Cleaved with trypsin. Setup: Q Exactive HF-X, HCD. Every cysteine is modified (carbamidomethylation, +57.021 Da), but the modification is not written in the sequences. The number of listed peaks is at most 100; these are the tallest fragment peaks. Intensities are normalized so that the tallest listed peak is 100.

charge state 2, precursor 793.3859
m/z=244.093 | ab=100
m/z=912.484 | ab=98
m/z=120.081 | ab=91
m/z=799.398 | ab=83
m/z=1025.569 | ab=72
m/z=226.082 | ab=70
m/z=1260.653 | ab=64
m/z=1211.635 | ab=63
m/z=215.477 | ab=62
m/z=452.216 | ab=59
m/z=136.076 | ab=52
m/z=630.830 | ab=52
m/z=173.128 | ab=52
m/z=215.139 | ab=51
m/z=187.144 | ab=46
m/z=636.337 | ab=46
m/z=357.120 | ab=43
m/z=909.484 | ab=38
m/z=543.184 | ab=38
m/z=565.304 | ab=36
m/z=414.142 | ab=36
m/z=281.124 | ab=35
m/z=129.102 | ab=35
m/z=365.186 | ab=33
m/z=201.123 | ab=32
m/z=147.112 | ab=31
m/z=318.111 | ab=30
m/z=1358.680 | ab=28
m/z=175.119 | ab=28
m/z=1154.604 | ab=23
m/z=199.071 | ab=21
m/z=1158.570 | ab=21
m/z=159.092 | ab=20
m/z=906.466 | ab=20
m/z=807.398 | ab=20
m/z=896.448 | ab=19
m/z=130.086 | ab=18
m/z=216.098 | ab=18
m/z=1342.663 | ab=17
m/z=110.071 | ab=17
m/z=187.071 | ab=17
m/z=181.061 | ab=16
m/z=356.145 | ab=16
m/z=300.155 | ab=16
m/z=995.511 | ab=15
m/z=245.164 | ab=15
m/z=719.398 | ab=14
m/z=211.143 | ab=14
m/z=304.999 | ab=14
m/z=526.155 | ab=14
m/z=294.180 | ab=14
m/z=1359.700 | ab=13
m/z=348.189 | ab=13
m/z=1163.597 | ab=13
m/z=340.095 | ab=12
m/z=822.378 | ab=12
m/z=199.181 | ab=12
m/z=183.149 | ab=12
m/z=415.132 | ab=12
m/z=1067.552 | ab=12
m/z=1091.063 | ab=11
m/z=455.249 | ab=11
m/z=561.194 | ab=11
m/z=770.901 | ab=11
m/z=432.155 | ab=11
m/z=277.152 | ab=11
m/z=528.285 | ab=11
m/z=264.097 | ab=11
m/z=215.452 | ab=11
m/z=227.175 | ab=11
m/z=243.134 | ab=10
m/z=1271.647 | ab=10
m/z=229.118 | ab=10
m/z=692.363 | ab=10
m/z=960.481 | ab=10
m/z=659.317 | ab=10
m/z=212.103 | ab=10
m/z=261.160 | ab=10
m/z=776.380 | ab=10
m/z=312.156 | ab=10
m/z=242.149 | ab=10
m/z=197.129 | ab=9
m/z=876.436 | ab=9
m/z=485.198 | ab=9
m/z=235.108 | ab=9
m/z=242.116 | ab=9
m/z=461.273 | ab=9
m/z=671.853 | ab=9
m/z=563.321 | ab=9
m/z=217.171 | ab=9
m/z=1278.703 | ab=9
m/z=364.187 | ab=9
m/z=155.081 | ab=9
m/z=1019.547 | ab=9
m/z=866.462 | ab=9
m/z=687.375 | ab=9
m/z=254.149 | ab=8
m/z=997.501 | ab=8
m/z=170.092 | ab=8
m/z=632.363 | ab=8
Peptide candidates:
- ENMGEILYALSSMK (confident)
Modifications: none
Theoretical neutral mass: 1584.7528 Da
Error: +2.8 ppm
Matched intensity: 54%
Cleavages seen: 11 of 13
Neutral mass: 1584.757 Da
Order not fixed by the main ion series: E1-N2, S12-M13
Interpreted peaks:
* 147.112 = y1 +K
* 365.186 = y3 +SM
* 452.216 = y4 +S
* 565.304 = y5 +L
* 636.337 = y6 +A
* 799.398 = y7 +Y
* 912.484 = y8 +L
* 1025.569 = y9 +I
* 1154.604 = y10 +E
* 1211.635 = y11 +G
* 1342.663 = y12 +M
* 244.093 = b2 +EN
* 432.155 = b4 +MG
* 561.194 = b5 +E
* 129.102 = y1-H2O
* 130.086 = y1-NH3
* 226.082 = b2-H2O
* 357.120 = b3-H2O
* 414.142 = b4-H2O
* 415.132 = b4-NH3
* 543.184 = b5-H2O
* 216.098 = a2
* 173.128 = internal-LS-CO
* 187.071 = internal-GE
* 199.181 = internal-IL-CO
* 201.123 = internal-LS
* 215.139 = internal-EI-CO
* 227.175 = internal-IL
* 235.108 = internal-YA
* 243.134 = internal-EI
* 277.152 = internal-LY
* 300.155 = internal-GEI
* 318.111 = internal-MGE
* 348.189 = internal-LYA
* 461.273 = internal-ILYA
* 136.076 = immonium Y